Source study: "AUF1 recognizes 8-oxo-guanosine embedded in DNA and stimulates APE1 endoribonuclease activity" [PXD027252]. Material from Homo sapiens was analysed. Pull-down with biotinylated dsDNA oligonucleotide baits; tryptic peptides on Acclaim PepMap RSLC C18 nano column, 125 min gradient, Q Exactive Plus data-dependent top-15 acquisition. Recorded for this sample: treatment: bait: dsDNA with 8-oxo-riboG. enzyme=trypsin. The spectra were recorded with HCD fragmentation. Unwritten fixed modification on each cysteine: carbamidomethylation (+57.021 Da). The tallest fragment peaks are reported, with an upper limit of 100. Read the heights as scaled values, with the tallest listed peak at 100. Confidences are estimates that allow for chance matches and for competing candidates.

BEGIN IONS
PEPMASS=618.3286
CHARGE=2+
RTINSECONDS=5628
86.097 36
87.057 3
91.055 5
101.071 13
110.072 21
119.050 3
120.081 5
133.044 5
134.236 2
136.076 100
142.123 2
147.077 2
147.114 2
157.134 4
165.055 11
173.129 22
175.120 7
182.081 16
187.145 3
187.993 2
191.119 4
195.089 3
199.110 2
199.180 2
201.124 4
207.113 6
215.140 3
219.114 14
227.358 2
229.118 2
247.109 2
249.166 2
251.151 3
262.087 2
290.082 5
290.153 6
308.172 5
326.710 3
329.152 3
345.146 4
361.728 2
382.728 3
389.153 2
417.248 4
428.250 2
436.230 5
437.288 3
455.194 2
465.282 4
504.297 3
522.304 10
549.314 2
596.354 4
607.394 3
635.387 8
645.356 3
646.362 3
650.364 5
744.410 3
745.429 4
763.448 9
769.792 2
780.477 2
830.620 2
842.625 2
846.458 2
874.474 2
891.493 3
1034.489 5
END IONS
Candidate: LTLHGLQQYY
How sure: very high
Modifications: none
Molecular formula: C58H86N14O16
Theoretical neutral mass: 1234.6346 Da
Error: +6.5 ppm
Backbone bonds with an ion: 7 of 9
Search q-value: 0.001
Precursor neutral mass: 1234.643 Da
Labelled peaks:
L/I immonium 86.097
Q immonium 101.071
H immonium 110.072
Y immonium 136.076
y1 182.081
a2 187.145
internal HG 195.089
b2 215.140
internal LH 251.151
internal LHG 308.172
y2 345.146
internal HGLQ 436.230
a4 437.288
y3-18 455.194
b4 465.282
b5-18 504.297
b5 522.304
a6 607.394
b6 635.387
b7-18 745.429
b7 763.448
b8-17 874.474